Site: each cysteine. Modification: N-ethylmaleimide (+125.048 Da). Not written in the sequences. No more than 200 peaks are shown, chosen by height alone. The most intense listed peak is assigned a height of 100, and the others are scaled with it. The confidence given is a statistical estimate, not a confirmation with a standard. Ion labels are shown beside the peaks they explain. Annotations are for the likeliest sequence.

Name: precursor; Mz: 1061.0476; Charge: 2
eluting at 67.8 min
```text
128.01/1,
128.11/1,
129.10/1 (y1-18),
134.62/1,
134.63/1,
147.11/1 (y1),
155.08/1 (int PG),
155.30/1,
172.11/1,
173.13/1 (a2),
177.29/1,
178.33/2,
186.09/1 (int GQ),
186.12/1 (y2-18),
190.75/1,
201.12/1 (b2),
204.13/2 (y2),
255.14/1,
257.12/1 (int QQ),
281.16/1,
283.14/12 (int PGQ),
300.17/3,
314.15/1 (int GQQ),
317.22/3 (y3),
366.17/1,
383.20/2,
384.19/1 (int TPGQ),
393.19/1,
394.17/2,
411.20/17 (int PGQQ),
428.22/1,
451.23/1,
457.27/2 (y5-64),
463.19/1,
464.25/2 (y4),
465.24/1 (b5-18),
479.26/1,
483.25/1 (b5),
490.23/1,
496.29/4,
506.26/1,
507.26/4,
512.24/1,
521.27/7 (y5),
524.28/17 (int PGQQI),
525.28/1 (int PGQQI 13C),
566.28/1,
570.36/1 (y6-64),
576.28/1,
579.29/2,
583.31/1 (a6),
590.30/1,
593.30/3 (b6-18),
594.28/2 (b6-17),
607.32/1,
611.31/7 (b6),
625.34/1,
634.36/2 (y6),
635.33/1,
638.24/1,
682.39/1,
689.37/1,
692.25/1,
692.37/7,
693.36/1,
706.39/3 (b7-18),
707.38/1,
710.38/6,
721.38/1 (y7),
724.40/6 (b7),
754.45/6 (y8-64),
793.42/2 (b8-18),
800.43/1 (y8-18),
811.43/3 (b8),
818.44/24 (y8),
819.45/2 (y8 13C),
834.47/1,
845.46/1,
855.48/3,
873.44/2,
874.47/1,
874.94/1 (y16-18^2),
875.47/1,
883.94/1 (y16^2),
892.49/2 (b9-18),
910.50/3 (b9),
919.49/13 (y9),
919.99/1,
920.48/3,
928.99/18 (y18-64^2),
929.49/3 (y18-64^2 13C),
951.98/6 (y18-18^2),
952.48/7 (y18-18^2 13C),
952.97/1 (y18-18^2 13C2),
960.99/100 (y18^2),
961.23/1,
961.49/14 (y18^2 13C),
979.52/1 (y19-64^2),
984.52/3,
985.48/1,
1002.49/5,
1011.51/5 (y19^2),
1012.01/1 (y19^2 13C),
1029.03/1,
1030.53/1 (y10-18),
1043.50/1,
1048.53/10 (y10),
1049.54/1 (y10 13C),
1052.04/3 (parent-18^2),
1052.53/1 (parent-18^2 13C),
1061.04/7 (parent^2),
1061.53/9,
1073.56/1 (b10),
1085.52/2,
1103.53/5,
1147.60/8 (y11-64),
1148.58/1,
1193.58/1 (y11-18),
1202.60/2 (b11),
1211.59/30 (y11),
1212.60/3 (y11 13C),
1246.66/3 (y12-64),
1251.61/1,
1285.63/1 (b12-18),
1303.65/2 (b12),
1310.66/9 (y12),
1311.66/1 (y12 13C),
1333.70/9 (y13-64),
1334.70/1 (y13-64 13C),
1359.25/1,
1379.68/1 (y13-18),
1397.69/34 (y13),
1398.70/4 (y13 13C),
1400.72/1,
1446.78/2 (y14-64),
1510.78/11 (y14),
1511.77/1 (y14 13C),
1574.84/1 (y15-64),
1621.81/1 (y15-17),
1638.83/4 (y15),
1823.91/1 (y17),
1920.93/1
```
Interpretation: VTPGQQISVYETPSLGM(ox)LGK
Chance of being right: 0.99
PTMs: oxidation on M17 | Chemical formula: C93H153N23O31S | Calculated mass: 2120.0824 Da | Share of listed intensity explained: 82% | Bonds covered: 19 of 19 | Organism: Rhodotorula toruloides | Neutral mass: 2120.081 Da

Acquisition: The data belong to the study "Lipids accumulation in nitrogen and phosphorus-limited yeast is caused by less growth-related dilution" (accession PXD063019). Species in the dataset: Yarrowia lipolytica and Rhodotorula toruloides. The sample: strain: IFO0880; material: cells; method: label-free data-dependent acquisition, Orbitrap Fusion Lumos. Proteins were digested with trypsin. Fragmentation | HCD.